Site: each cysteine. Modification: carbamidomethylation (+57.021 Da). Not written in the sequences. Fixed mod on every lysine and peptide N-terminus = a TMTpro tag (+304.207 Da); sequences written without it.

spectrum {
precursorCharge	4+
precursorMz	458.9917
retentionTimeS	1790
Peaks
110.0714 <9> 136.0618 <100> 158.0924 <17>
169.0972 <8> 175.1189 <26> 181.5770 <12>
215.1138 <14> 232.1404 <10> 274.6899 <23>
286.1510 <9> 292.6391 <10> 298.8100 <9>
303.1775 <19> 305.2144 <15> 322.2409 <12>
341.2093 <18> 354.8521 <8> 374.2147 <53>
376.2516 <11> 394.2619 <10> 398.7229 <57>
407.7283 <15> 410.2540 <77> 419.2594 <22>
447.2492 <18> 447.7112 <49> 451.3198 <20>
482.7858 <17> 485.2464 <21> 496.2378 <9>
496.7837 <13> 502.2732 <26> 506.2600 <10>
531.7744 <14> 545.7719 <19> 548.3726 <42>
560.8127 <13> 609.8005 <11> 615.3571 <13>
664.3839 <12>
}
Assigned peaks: 398.7229: b4-98^2+ | 374.2147: y4 | 447.7112: b4^2+ | 502.2732: y5 | 175.1189: y1 | 485.2464: y5-17 | 545.7719: b6^2+ | 303.1775: y3 | 447.2492: b5-98^2+ | 341.2093: b3-98^2+ | 158.0924: y1-17 | 305.2144: tag ion | 215.1138: y2-17 | 615.3571: y6 | 496.7837: b6-98^2+ | 560.8127: b7-98^2+ | 609.8005: b7^2+ | 232.1404: y2 | 496.2378: b5^2+ | 110.0714: Imm-H | 286.1510: y3-17 | 298.8100: b4^3+
Proposed peptide: RHT[Phospho]DPVQLQAAGR 0.99
PTMs: phosphorylation on T3
Mass error: -0.1 ppm
Cleavages seen: 9 of 12
Order not fixed by the main ion series: R1-D4

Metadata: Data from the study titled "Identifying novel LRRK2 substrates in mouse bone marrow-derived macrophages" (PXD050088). This one is from Mus musculus. Sample conditions: material: bone marrow-derived macrophages. Cleavage enzyme: trypsin. The instrument was Orbitrap Eclipse, and the fragmentation method was HCD.